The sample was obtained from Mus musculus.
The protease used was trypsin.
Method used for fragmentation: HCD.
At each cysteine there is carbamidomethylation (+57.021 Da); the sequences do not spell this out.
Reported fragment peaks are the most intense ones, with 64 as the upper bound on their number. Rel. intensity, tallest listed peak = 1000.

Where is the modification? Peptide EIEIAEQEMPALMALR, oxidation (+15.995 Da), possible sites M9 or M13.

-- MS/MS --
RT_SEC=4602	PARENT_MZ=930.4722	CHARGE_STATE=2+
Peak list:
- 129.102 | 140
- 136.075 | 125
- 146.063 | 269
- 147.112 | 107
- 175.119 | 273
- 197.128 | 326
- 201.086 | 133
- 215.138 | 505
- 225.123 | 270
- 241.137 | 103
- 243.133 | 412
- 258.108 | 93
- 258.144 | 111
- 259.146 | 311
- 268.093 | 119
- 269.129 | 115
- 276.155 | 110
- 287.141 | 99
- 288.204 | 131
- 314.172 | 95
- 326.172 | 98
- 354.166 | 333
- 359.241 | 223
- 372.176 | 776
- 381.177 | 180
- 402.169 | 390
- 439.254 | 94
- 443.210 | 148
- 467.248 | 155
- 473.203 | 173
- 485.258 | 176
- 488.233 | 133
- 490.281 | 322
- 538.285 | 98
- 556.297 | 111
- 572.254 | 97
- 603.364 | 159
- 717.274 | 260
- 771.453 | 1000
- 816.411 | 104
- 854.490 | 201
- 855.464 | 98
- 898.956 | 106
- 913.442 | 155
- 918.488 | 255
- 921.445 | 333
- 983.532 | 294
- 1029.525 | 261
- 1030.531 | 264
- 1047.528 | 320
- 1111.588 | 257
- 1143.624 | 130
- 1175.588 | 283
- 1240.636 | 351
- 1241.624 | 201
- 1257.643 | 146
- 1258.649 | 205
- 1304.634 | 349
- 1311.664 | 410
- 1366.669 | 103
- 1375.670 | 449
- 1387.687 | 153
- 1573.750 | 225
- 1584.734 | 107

Localized to M9: EIEIAEQEM(+15.99)PALMALR. For y4 at 490.281, y5 at 603.364 and y7 at 771.453, M9 gives a match and placement on M13 gives none.

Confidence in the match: fairly confident, 90%
Annotated peaks: 175.119 y1 | 288.204 y2 | 359.241 y3 | 490.281 y4 | 603.364 y5 | 771.453 y7 | 918.488 y8 | 1047.528 y9 | 1175.588 y10 | 1304.634 y11 | 1375.670 y12 | 243.133 b2 | 372.176 b3 | 485.258 b4 | 556.297 b5 | 854.490 y8-CH4SO | 983.532 y9-CH4SO | 1029.525 y9-H2O | 1111.588 y10-CH4SO | 1240.636 y11-CH4SO | 1311.664 y12-CH4SO | 225.123 b2-H2O | 354.166 b3-H2O | 467.248 b4-H2O | 538.285 b5-H2O | 215.138 a2 | 201.086 internal-AE | 258.108 internal-EQ | 314.172 internal-EIA | 443.210 internal-EIAE | 1030.531 y9-H2O isotope